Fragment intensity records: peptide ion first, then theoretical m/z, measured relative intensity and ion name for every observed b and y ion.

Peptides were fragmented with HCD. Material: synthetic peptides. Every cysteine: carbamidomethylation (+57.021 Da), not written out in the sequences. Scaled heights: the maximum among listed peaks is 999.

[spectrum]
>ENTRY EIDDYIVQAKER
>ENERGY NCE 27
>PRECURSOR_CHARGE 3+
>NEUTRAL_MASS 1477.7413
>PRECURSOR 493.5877
# m/z|intensité|attribution
175.119|30|y1
243.134|30|b2
252.150|10|y4++
304.162|30|y2
316.180|70|y5++
365.714|350|y6++
422.256|400|y7++
432.257|40|y3
503.294|130|y4
503.788|450|y8++
561.301|340|y9++
618.815|999|y10++
631.352|220|y5
675.357|30|y11++
730.421|270|y6
843.505|60|y7
1006.568|10|y8

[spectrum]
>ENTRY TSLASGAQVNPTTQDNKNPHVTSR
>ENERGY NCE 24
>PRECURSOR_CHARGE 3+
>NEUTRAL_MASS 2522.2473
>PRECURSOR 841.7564
# m/z|intensité|attribution
189.087|94|b2
302.171|239|b3
348.693|10|y6++
363.199|31|y3
373.208|208|b4
460.240|62|b5
517.262|31|b6
526.783|42|y9++
584.297|21|y10++
588.299|52|b7
648.326|21|y11++
696.379|73|y6
698.850|31|y12++
716.357|52|b8
797.900|281|y14++
810.422|42|y7
815.426|73|b9
854.922|437|y15++
904.456|354|y16++
914.445|10|b18++
929.469|42|b10
968.485|364|y17++
1004.004|208|y18++
1032.515|739|y19++
1052.560|31|y9
1076.031|999|y20++
1081.035|10|b21++
1111.549|531|y21++
1167.587|10|y10
1168.091|83|y22++

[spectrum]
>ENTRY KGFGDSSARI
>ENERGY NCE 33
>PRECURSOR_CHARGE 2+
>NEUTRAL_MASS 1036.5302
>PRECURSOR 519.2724
# m/z|intensité|attribution
132.102|10|y1
186.124|110|b2
288.203|10|y2
333.192|80|b3
359.240|20|y3
390.214|20|b4
426.714|10|y8++
446.272|40|y4
453.725|80|b9++
505.241|70|b5
533.304|350|y5
592.273|60|b6
648.331|100|y6
679.305|20|b7
705.353|370|y7
750.342|20|b8
852.421|320|y8
909.442|999|y9

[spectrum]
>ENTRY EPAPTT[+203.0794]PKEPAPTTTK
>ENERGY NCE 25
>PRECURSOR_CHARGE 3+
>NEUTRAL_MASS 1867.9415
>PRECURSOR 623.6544
# m/z|intensité|attribution
147.113|100|y1
227.103|60|b2
248.160|140|y2
274.158|170|y5++
298.140|110|b3
349.208|110|y3
358.203|470|y7++
535.298|350|y10++
547.309|869|y5
618.346|50|y6
687.362|40|y11++
715.398|989|y7
737.885|110|y12++
786.412|999|y13++
800.367|40|b6
821.930|529|y14++
844.441|140|y8
1069.589|689|y10

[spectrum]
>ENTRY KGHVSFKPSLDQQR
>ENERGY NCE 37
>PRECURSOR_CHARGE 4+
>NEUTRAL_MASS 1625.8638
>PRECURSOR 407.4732
# m/z|intensité|attribution
162.095|47|b3++
175.119|578|y1
186.124|47|b2
255.145|16|b5++
303.178|453|y2
323.183|453|b3
328.679|31|b6++
422.251|62|b4
431.236|999|y3
486.267|47|y8++
500.264|16|y13+++
509.283|47|b5
546.263|780|y4
603.317|16|y10++
656.352|172|b6
659.347|172|y5
746.379|234|y6
784.446|31|b7
843.432|780|y7
971.527|31|y8

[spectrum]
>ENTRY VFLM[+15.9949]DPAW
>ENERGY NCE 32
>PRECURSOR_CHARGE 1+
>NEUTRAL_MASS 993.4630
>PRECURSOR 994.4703
# m/z|intensité|attribution
205.097|100|y1
247.144|669|b2
276.134|260|y2
360.228|529|b3
373.187|999|y3
488.214|290|y4
507.264|180|b4
622.291|310|b5

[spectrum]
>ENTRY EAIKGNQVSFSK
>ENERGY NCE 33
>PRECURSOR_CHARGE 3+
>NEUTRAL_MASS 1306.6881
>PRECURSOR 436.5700
# m/z|intensité|attribution
147.113|210|y1
201.087|30|b2
234.145|649|y2
234.626|20|y4++
284.160|10|y5++
381.213|290|y3
468.245|999|y4
497.769|120|y9++
554.311|20|y10++
567.314|210|y5
695.372|20|y6
741.389|20|b7
809.415|10|y7
866.437|80|y8
994.532|20|y9

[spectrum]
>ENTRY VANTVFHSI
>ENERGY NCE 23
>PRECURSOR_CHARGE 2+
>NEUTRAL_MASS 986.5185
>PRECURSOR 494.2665
# m/z|intensité|attribution
132.102|20|y1
171.113|639|b2
219.134|50|y2
285.156|110|b3
356.193|130|y3
386.203|130|b4
409.214|130|y7++
428.719|30|b8++
444.732|20|y8++
503.261|390|y4
602.330|290|y5
703.377|290|y6
769.399|40|b7
817.420|999|y7
888.457|460|y8

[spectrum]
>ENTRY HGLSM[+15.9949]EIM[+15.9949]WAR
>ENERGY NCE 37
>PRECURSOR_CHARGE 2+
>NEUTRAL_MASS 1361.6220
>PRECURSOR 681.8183
# m/z|intensité|attribution
175.119|270|y1
195.088|999|b2
246.156|40|y2
308.172|230|b3
395.204|40|b4
432.235|90|y3
579.271|40|y4
671.282|70|b6
692.355|120|y5
784.366|70|b7
821.397|80|y6
1225.570|20|y10

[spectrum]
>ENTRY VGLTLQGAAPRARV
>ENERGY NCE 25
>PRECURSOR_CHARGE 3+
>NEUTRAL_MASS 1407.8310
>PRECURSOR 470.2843
# m/z|intensité|attribution
157.097|130|b2
270.181|90|b3
335.211|30|y6++
370.730|10|y7++
371.229|60|b4
399.241|200|y8++
463.270|480|y9++
484.313|10|b5
519.812|579|y10++
570.336|999|y11++
626.878|240|y12++
646.383|50|b13++
655.389|789|y13++

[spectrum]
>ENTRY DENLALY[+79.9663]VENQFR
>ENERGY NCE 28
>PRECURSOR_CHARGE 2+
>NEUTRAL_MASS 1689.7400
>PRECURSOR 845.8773
# m/z|intensité|attribution
175.119|100|y1
245.077|280|b2
322.187|100|y2
359.120|799|b3
450.246|50|y3
472.204|290|b4
543.241|210|b5
564.289|170|y4
574.760|50|y8++
610.279|30|y9++
656.325|60|b6
693.331|210|y5
792.400|320|y6
899.355|60|b7
1035.430|719|y7
1148.514|909|y8
1219.551|999|y9
1332.635|110|y10